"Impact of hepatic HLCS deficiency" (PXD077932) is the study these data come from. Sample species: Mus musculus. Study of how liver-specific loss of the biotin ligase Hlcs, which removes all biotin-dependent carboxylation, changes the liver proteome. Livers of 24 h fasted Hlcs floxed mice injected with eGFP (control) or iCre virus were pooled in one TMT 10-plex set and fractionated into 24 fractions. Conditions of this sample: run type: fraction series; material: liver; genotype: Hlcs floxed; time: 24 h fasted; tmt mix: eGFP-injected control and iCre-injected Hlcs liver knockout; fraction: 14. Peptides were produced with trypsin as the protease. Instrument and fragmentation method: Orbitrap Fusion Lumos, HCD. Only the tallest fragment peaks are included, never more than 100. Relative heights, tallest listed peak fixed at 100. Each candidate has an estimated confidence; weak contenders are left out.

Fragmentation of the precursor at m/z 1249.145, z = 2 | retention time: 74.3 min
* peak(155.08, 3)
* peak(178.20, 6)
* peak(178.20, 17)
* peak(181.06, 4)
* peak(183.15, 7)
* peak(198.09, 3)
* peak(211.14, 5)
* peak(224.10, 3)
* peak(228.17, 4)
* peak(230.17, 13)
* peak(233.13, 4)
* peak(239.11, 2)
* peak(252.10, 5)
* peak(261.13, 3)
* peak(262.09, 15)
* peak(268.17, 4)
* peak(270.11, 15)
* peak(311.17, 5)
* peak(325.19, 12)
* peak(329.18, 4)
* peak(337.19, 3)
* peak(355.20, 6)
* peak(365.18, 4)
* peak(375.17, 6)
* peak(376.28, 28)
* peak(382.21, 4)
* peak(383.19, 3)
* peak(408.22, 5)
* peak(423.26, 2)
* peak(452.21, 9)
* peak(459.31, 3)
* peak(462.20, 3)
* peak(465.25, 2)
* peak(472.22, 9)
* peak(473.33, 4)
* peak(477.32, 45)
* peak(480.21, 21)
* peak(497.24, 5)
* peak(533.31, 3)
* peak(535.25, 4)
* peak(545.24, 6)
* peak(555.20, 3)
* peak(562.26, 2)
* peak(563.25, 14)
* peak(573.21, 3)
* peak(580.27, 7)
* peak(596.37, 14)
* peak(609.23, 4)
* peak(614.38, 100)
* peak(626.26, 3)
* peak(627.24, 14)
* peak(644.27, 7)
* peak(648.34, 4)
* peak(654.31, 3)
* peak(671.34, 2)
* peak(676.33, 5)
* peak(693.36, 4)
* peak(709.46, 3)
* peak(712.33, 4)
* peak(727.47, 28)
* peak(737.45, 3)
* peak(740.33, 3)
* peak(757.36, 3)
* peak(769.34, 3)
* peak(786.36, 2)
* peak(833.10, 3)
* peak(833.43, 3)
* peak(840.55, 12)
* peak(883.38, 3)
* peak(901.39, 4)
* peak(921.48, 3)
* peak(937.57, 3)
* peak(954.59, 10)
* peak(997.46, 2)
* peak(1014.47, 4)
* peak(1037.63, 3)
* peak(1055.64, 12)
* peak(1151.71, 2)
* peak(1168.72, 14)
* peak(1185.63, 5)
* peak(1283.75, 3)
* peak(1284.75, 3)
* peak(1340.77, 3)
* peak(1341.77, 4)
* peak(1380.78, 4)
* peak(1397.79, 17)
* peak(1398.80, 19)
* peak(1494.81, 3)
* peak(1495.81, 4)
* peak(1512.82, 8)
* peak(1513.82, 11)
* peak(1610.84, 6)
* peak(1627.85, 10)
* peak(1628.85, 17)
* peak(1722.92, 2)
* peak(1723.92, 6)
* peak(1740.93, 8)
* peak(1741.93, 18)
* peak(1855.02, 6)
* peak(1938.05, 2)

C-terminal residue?
Lysine (K)

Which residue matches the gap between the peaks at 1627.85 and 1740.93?
With a residue mass of 113.08, leucine or isoleucine (L/I) matches the gap of 113.08.

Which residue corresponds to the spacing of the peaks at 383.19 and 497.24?
Gap 114.05: asparagine (N), residue mass 114.04.

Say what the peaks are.
155.08: internal GP | 183.15: internal PL-CO | 211.14: internal PL | 230.17: intact tag | 233.13: internal M[Oxidation]I-CO | 239.11: internal HT | 252.10: b3-H2O | 261.13: internal M[Oxidation]I | 262.09: internal NM[Oxidation] | 268.17: internal GPL | 270.11: b3 | 311.17: internal LTN-H2O | 325.19: internal PLN | 329.18: internal LTN | 355.20: a4 | 365.18: b4-H2O | 375.17: internal LNM[Oxidation] | 376.28: y1 | 382.21: internal GPLN | 383.19: b4 | 459.31: y2-H2O | 472.22: internal PLNM[Oxidation] | 477.32: y2 | 480.21: b5-NH3 | 497.24: b5 | 580.27: b6-CH4SO | 596.37: y3-H2O | 614.38: y3 | 626.26: b6-H2O | 627.24: b6-NH3 | 644.27: b6 | 693.36: b7-CH4SO | 709.46: y4-H2O | 727.47: y4 | 740.33: b7-NH3 | 757.36: b7 | 840.55: y5 | 937.57: y6-NH3 | 954.59: y6 | 1037.63: y7-H2O | 1055.64: y7 | 1168.72: y8 | 1283.75: y9 | 1284.75: y9 M+1 | 1340.77: y10 | 1341.77: y10 M+1 | 1397.79: y11 | 1398.80: y11 M+1 | 1494.81: y12-H2O | 1495.81: y12-NH3 | 1512.82: y12 | 1513.82: y12 M+1 | 1610.84: y13-NH3 | 1627.85: y13 | 1628.85: y13 M+1 | 1722.92: y14-H2O | 1723.92: y14-NH3 | 1740.93: y14

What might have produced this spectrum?
1. DGPLNM[Oxidation]ILDDGGDLTNLIHTK[TMT6plex] [firm]

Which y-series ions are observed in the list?
y1, y2, y3, y4, y5, y6, y7, y8, y9, y10, y11, y12, y13 and y14.

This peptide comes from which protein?
Adenosylhomocysteinase (Ahcy, P50247), residues 122 to 142; number of other genes with the same peptide: 3.